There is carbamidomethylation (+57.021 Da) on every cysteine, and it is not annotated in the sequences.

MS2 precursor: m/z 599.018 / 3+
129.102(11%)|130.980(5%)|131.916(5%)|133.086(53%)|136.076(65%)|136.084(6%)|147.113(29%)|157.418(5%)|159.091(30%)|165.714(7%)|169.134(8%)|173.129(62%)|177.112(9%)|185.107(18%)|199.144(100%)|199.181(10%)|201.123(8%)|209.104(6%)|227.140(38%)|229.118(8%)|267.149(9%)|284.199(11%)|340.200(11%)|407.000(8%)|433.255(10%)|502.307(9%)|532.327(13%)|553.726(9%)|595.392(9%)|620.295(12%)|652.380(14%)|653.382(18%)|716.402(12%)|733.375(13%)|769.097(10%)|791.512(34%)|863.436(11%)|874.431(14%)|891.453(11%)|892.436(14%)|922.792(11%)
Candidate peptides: {"GRMGAFLASIPVHVVLK": 0.90}
Modified residues: none | Chemical formula: C83H139N23O19S | Share of listed intensity explained: 18% | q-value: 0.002 | Protein match: Glucokinase (glk, O25731) | Protein's organism: Helicobacter pylori
Annotated peaks: 791.512 [y7]; 147.113 [y1]; 874.431 [b9-NH3]; 733.375 [b7]; 620.295 [b6]; 129.102 [y1-H2O]; 891.453 [b9]; 595.392 [y5]

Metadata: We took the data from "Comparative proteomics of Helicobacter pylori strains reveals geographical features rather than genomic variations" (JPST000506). Conditions of this sample: organism: Helicobacter pylori. Peptides were produced with trypsin as the protease.